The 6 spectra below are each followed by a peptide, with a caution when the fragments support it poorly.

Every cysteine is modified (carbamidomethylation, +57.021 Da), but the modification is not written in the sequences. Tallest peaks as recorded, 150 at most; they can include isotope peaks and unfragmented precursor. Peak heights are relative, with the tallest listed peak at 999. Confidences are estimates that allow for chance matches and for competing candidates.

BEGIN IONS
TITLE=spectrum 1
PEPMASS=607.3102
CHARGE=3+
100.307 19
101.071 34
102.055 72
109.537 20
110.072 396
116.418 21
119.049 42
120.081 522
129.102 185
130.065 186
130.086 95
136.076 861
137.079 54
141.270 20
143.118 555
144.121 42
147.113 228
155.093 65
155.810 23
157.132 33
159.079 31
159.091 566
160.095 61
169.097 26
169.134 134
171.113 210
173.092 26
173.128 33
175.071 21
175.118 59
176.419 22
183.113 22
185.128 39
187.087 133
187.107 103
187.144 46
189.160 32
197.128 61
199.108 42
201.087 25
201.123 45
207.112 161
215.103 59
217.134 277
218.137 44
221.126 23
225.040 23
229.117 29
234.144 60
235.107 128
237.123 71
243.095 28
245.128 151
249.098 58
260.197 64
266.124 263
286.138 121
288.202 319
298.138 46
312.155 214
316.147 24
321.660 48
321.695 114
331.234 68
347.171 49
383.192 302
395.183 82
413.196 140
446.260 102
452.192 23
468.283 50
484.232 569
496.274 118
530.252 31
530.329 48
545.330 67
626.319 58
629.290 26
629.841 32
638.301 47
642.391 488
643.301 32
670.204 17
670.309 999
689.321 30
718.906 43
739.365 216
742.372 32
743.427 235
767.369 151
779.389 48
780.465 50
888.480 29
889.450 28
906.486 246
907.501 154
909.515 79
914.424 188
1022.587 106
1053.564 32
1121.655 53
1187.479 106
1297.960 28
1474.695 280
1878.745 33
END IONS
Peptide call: HQFAWPFYTPVDAIK
Probability correct: 99%
Other contenders: none found
Molecular formula: C90H122N20O21; Backbone bonds with an ion: 13 of 14; Neutral mass: 1818.909 Da; Residues whose order the peaks leave open: H1-Q2
Matched peaks: {"147.113": "y1 +K", "260.197": "y2 +I", "331.234": "y3 +A", "446.260": "y4 +D", "545.330": "y5 +V", "642.391": "y6 +P", "321.695": "y6(2+)", "743.427": "y7 +T", "906.486": "y8 +Y", "1053.564": "y9 +F", "266.124": "b2 +HQ", "413.196": "b3 +F", "484.232": "b4 +A", "670.309": "b5 +W", "767.369": "b6 +P", "914.424": "b7 +F", "638.301": "b10(2+) +YTP", "129.102": "y1-H2O", "130.086": "y1-NH3", "888.480": "y8-H2O", "249.098": "b2-NH3", "395.183": "b3-H2O", "530.252": "b8-H2O(2+)", "629.290": "b10-H2O(2+)", "739.365": "a6", "157.132": "AI-CO internal", "169.134": "PV-CO internal", "171.113": "TP-CO internal", "185.128": "AI internal", "187.107": "VD-CO internal", "197.128": "PV internal", "199.108": "TP internal", "215.103": "VD internal", "217.134": "PF-CO internal", "245.128": "PF internal", "286.138": "VDA internal", "312.155": "PVD internal", "347.171": "QFA internal", "383.192": "PVDA internal", "496.274": "PVDAI internal", "101.071": "imm(Q)", "110.072": "imm(H)", "120.081": "imm(F)", "136.076": "imm(Y)", "159.091": "imm(W)", "137.079": "imm(Y) isotope", "160.095": "imm(W) isotope", "218.137": "PF-CO internal isotope"}

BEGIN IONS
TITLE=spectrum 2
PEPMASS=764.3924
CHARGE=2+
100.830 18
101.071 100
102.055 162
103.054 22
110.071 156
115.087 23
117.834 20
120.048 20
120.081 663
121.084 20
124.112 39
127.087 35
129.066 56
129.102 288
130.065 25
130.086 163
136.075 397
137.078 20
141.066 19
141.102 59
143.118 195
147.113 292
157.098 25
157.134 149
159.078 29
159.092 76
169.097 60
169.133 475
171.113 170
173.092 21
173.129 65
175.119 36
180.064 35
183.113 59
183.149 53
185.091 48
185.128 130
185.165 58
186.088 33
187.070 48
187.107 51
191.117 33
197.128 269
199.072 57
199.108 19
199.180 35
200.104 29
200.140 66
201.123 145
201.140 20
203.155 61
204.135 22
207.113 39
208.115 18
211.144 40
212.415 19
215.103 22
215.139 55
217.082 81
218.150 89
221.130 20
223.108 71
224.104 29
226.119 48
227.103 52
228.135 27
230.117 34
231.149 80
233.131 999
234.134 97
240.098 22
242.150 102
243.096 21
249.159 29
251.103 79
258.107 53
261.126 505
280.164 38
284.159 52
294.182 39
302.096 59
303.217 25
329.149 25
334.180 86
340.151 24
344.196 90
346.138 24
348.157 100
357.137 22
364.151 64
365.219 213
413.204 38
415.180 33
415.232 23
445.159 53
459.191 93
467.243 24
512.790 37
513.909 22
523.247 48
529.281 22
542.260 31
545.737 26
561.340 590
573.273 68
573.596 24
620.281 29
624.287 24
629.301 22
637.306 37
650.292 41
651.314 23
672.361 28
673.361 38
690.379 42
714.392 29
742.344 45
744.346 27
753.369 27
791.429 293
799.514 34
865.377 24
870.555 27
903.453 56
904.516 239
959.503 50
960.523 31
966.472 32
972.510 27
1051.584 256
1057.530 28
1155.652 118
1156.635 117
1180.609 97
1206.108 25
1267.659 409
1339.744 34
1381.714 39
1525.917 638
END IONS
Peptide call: M(ox)LSEFLTEPVFAK
Probability correct: 99%
Other contenders: none found
Molecular formula: C71H110N14O21S; Backbone bonds with an ion: 10 of 12; Neutral mass: 1526.770 Da; Residues whose order the peaks leave open: M1-L2, P9-V10
Matched peaks: {"147.113": "y1 +K", "218.150": "y2 +A", "365.219": "y3 +F", "561.340": "y5 +PV", "690.379": "y6 +E", "791.429": "y7 +T", "904.516": "y8 +L", "1051.584": "y9 +F", "1180.609": "y10 +E", "1267.659": "y11 +S", "261.126": "b2 +M(ox)L", "348.157": "b3 +S", "129.102": "y1-H2O", "130.086": "y1-NH3", "200.140": "y2-H2O", "201.123": "y2-NH3", "672.361": "y6-H2O", "673.361": "y6-NH3", "197.128": "b2-CH4SO", "284.159": "b3-CH4SO", "413.204": "b4-CH4SO", "459.191": "b4-H2O", "120.048": "a1", "233.131": "a2", "199.072": "SE-H2O internal", "199.108": "EP-CO internal", "215.139": "LT internal", "217.082": "SE internal", "227.103": "EP internal", "344.196": "PVF internal", "346.138": "SEF-H2O internal", "364.151": "SEF internal", "415.232": "PVFA internal", "102.055": "imm(E)", "120.081": "imm(F)", "121.084": "imm(F) isotope", "234.134": "a2 isotope"}

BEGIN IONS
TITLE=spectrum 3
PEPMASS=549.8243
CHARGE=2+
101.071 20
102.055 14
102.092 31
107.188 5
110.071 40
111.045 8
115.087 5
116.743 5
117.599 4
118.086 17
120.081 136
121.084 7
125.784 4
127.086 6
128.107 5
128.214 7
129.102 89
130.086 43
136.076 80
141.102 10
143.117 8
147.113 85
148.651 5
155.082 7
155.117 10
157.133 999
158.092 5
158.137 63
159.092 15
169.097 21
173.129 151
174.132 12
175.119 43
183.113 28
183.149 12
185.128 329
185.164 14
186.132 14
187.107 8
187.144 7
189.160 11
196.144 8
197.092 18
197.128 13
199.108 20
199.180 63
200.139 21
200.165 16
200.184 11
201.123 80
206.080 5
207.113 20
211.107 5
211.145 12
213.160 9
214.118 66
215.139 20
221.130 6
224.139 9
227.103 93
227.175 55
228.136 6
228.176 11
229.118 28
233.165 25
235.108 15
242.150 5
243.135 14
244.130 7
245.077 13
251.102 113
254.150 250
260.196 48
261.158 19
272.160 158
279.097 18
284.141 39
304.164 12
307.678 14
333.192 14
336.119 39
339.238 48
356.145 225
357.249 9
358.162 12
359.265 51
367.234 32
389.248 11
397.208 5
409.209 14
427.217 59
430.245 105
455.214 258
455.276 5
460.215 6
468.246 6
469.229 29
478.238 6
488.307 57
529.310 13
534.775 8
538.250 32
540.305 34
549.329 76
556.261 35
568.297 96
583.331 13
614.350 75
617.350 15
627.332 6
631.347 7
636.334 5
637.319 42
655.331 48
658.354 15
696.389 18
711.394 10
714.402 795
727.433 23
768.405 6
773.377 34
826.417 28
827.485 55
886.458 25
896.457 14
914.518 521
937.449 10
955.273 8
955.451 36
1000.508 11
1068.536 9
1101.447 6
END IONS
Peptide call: AISLPEEVIK
Probability correct: 99%
Other contenders: none found
Molecular formula: C50H87N11O16; Backbone bonds with an ion: 8 of 9; Neutral mass: 1097.634 Da; Residues whose order the peaks leave open: A1-I2
Matched peaks: {"147.113": "y1 +K", "260.196": "y2 +I", "359.265": "y3 +V", "488.307": "y4 +E", "617.350": "y5 +E", "714.402": "y6 +P", "827.485": "y7 +L", "914.518": "y8 +S", "185.128": "b2 +AI", "272.160": "b3 +S", "129.102": "y1-H2O", "130.086": "y1-NH3", "696.389": "y6-H2O", "254.150": "b3-H2O", "367.234": "b4-H2O", "157.133": "a2", "173.129": "IS-CO internal", "183.113": "IS-H2O internal", "183.149": "LP-CO internal", "185.164": "VI-CO internal", "199.108": "PE-CO internal", "201.123": "IS internal", "211.107": "EV-H2O internal", "211.145": "LP internal", "213.160": "VI internal", "227.103": "PE internal", "229.118": "EV internal", "356.145": "PEE internal", "358.162": "EEV internal", "427.217": "SLPE internal", "455.214": "PEEV internal", "469.229": "LPEE internal", "568.297": "PEEVI internal", "102.055": "imm(E)", "158.137": "a2 isotope", "174.132": "IS-CO internal isotope", "186.132": "b2 isotope"}

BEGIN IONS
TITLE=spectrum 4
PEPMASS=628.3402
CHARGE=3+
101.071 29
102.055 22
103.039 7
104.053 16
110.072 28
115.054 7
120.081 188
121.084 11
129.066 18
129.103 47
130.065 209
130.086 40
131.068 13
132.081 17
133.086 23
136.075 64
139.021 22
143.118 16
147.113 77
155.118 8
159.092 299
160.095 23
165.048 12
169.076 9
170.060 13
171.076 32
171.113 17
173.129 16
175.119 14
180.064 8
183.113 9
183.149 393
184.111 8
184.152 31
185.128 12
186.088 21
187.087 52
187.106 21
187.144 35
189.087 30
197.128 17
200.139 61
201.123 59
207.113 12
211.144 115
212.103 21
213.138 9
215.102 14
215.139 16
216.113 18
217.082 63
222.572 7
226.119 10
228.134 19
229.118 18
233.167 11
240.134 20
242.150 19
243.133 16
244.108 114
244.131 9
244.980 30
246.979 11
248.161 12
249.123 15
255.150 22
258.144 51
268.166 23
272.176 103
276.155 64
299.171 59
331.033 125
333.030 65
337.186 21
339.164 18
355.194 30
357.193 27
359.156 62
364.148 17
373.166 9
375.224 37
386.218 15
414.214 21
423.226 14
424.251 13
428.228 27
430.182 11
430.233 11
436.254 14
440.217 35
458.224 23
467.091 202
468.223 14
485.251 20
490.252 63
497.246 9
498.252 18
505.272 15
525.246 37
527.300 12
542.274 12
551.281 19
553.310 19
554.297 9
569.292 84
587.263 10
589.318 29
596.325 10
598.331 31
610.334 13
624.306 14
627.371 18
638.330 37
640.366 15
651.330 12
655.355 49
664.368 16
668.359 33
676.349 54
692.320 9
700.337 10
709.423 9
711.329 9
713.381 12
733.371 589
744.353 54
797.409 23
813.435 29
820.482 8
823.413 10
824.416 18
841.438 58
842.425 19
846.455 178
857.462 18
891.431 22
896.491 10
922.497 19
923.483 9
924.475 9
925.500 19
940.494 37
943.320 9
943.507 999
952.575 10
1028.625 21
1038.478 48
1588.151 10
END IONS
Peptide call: WLQGLGWVPIGSVDVEK
Probability correct: 50%
Other contenders: WLQGIGWVPIGSVDVEK (50%)
The I/L forms fit the peaks equally well.
Neutral mass: 1881.999 Da
Matched peaks (first sequence): {"147.113": "y1 +K", "276.155": "y2 +E", "375.224": "y3 +V", "490.252": "y4 +D", "589.318": "y5 +V", "676.349": "y6 +S", "733.371": "y7 +G", "846.455": "y8 +I", "943.507": "y9 +P", "428.228": "b3 +WLQ", "485.251": "b4 +G", "598.331": "b5 +L", "655.355": "b6 +G", "841.438": "b7 +W", "940.494": "b8 +V", "129.103": "y1-H2O", "130.086": "y1-NH3", "258.144": "y2-H2O", "925.500": "y9-H2O", "468.223": "b4-NH3", "638.330": "b6-NH3", "824.416": "b7-NH3", "922.497": "b8-H2O", "923.483": "b8-NH3", "272.176": "a2", "813.435": "a7", "143.118": "GL-CO internal", "171.113": "GL internal", "183.149": "PI-CO internal", "186.088": "QG internal", "187.106": "SV internal", "197.128": "VP internal", "201.123": "VE-CO internal", "211.144": "PI internal", "215.102": "VD internal", "216.113": "GW-CO internal", "226.119": "GSV-H2O internal", "228.134": "GLG internal", "229.118": "VE internal", "242.150": "LQ internal", "244.108": "GW internal", "244.131": "GSV internal", "268.166": "PIG internal", "299.171": "LQG internal", "355.194": "PIGS internal", "357.193": "LGW internal", "359.156": "GSVD internal", "414.214": "GLGW internal", "569.292": "PIGSVD internal", "101.071": "imm(Q)", "102.055": "imm(E)", "159.092": "imm(W)", "160.095": "imm(W) isotope", "184.152": "PI-CO internal isotope"}

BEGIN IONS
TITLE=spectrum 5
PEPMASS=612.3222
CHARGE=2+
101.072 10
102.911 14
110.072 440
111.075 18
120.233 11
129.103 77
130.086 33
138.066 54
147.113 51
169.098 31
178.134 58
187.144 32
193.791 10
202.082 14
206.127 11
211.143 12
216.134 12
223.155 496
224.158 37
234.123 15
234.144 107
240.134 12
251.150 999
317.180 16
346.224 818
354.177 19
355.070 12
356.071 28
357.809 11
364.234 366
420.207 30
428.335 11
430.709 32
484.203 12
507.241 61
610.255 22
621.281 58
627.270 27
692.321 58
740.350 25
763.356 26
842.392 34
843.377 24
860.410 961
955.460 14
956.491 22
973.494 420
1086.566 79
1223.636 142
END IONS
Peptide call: HLIPAANSGESK
Probability correct: 99%
Other contenders: none found
Molecular formula: C52H86N16O18; Backbone bonds with an ion: 9 of 11; Neutral mass: 1222.630 Da; Residues whose order the peaks leave open: H1-L2, G9-E10
Matched peaks: {"147.113": "y1 +K", "234.144": "y2 +S", "420.207": "y4 +GE", "507.241": "y5 +S", "621.281": "y6 +N", "692.321": "y7 +A", "763.356": "y8 +A", "860.410": "y9 +P", "430.709": "y9(2+)", "973.494": "y10 +I", "251.150": "b2 +HL", "364.234": "b3 +I", "129.103": "y1-H2O", "130.086": "y1-NH3", "216.134": "y2-H2O", "842.392": "y9-H2O", "843.377": "y9-NH3", "346.224": "b3-H2O", "223.155": "a2", "1223.636": "p", "169.098": "PA internal", "202.082": "NS internal", "211.143": "IP internal", "240.134": "PAA internal", "354.177": "PAAN internal", "110.072": "imm(H)", "111.075": "imm(H) isotope", "224.158": "a2 isotope"}

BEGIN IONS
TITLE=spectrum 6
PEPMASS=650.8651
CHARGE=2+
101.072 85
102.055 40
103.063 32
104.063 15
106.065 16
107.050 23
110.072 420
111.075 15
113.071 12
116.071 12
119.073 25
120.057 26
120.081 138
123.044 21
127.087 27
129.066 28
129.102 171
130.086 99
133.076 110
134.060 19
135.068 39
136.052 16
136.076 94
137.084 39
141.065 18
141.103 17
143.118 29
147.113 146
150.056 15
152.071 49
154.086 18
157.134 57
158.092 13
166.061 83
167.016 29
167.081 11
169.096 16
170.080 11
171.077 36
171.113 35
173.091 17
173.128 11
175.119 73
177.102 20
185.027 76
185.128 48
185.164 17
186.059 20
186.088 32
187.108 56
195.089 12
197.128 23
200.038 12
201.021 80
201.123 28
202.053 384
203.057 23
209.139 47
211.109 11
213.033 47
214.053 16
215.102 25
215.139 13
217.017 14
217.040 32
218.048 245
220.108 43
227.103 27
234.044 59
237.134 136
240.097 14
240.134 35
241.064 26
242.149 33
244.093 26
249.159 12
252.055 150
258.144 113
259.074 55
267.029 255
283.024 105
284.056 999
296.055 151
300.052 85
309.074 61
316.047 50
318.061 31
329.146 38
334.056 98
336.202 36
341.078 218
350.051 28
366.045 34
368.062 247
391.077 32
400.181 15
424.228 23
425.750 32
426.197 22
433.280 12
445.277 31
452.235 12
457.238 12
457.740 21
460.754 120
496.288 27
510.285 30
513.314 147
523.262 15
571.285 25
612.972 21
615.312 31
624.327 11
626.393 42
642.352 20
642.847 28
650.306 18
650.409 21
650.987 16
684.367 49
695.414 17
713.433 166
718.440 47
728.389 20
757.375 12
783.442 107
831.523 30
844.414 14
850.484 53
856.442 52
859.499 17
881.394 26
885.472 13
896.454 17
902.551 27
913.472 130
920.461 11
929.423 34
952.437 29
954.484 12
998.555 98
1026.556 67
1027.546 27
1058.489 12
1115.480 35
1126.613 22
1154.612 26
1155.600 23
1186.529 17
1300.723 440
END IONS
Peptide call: RLEDTLQGLQK
Probability correct: 90%
Other contenders: none found
Molecular formula: C55H97N17O19; Backbone bonds with an ion: 6 of 10; Neutral mass: 1299.716 Da; Residues whose order the peaks leave open: R1-T5
Matched peaks: {"147.113": "y1 +K", "445.277": "y4 +GLQ", "615.312": "b5", "728.389": "b6 +L", "913.472": "b8 +QG", "457.238": "b8(2+)", "1026.556": "b9 +L", "1154.612": "b10 +Q", "129.102": "y1-H2O", "130.086": "y1-NH3", "258.144": "y2-NH3", "885.472": "y8-NH3", "1126.613": "y10-H2O", "896.454": "b8-NH3", "998.555": "a9", "642.352": "p-NH3(2+)", "1300.723": "p", "101.072": "imm(Q)", "102.055": "imm(E)"}

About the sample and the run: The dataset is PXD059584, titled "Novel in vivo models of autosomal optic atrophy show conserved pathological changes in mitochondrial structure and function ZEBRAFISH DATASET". The sample analysed here came from Danio rerio. Digestion was done with trypsin. Acquired on Q Exactive. Charge deconvolution was applied to those fragments whose charge was readable.